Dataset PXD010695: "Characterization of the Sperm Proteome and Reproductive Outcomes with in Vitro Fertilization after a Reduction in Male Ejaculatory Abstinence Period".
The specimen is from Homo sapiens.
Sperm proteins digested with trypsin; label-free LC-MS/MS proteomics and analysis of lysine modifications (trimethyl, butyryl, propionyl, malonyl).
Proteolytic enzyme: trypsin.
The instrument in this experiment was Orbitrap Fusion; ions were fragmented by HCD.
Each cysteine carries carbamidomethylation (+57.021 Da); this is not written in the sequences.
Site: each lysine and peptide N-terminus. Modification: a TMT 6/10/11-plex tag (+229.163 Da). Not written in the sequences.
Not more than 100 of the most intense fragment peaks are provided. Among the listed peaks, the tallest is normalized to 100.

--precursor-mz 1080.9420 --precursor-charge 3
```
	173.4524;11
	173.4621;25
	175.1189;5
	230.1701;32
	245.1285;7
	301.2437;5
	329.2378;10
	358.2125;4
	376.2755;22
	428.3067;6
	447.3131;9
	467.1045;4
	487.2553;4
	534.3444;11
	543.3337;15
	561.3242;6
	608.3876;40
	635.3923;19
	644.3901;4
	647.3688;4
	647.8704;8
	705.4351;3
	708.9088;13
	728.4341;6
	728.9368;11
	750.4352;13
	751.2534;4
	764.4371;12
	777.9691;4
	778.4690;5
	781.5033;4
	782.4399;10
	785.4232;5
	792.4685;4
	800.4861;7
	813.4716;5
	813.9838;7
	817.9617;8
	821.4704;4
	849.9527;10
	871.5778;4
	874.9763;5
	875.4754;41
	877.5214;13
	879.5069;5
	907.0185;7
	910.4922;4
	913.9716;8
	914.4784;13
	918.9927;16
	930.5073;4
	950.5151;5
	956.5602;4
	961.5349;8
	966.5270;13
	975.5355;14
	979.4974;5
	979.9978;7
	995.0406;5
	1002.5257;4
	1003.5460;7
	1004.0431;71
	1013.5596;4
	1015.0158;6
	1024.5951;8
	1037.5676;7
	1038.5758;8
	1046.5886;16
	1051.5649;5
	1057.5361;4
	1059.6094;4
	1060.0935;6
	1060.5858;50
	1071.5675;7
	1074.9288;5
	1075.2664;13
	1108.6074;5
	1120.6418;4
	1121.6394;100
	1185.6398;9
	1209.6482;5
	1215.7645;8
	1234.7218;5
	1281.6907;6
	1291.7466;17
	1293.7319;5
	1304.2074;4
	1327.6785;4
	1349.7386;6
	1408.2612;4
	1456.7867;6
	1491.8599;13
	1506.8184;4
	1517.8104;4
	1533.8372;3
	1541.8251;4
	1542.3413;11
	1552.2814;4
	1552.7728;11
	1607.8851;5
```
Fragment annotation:
- 376.2755: y1
- 447.3131: y2
- 534.3444: y3
- 635.3923: y4
- 764.4371: y5
- 877.5214: y6
- 1024.5951: y7
- 1121.6394: y8
- 561.3242: y8++
- 1234.7218: y9
- 1291.7466: y10
- 1491.8599: y12
- 1349.7386: y21++
- 1456.7867: y23++
- 329.2378: b1
- 428.3067: b2
- 543.3337: b3
- 930.5073: b7
- 644.3901: b8++
- 708.9088: b9++
- 782.4399: b10++
- 817.9617: b11++
- 875.4754: b12++
- 918.9927: b13++
- 975.5355: b14++
- 1004.0431: b15++
- 1060.5858: b16++
- 966.5270: b14-H2O++
- 995.0406: b15-H2O++
- 301.2437: a1
- 1074.9288: prec-H2O+++
- 1075.2664: prec-NH3+++
- 245.1285: int(PF)
- 358.2125: int(IPF)
- 487.2553: int(PFLE)
- 230.1701: cleaved tag
Best match: VVDNTTAKEFADSLGIPFLETSAK, probability 0.99
Formula: C138[13C]12H241N30[15N]3O45; Explained intensity: 57%; Bonds covered: 20 of 23; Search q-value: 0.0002; Measured neutral mass: 3239.804 Da